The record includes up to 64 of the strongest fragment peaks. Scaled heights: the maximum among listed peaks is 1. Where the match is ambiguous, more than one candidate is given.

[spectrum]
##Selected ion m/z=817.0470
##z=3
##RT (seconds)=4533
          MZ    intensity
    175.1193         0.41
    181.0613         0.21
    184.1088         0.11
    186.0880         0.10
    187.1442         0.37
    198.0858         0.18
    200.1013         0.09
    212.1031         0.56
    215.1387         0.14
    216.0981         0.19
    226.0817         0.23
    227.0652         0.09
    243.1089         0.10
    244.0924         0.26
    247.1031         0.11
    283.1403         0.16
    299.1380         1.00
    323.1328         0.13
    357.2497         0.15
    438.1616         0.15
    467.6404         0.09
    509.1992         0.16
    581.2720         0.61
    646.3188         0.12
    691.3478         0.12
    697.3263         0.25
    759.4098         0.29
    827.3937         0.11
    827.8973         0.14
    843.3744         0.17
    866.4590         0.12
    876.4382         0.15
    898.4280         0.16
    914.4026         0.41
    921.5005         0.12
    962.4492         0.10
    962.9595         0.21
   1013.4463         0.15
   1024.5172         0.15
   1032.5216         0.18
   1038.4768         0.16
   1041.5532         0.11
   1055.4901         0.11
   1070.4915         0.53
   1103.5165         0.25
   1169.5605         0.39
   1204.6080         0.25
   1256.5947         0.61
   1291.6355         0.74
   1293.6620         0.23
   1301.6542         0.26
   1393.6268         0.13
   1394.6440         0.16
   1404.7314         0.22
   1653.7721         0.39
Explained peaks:
mz,ion
1256.59,y12
581.27,y5
212.10,int(PN)
1070.49,y10
175.12,y1
914.40,y8
1169.56,y11
1653.77,y15
244.09,b2
697.33,y13 2+
1103.52,y22 2+
226.08,b2-H2O
962.96,y19 2+ isotope
216.10,a2
843.37,y7
509.20,b5-NH3
283.14,int(PNA)
1038.48,b11-H2O
898.43,y17 2+
438.16,b4-NH3
827.90,y15 2+ isotope
1393.63,y13
323.13,b3-H2O
827.39,y15 2+
184.11,int(PN-CO)
186.09,int(NA)
962.45,y19 2+
243.11,int(NAG)
227.07,b2-NH3
200.10,int(AGA)
What it could be:
- QDPNAGAAAPYHSVGVAFDGYGER: 0.99
Intensity explained: 56% | Bonds covered: 12 of 23 | From protein: Type III secretion system flagellar brake protein YcgR PilZN domain-containing protein (Rmet_4508, Q1LEQ3) | Measured neutral mass: 2448.119 Da | Residues whose order the peaks leave open: Q1-D2, P3-A5, G6-A7, P10-Y11, G15-V16, F18-D19, G20-E23

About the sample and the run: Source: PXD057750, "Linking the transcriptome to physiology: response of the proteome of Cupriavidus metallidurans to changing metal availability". Species sampled: Cupriavidus metallidurans CH34. Sample conditions: medium: Tris-buffered mineral salt medium with sodium gluconate. Enzyme: trypsin. MS/MS on Orbitrap Exploris 480, fragmentation by HCD.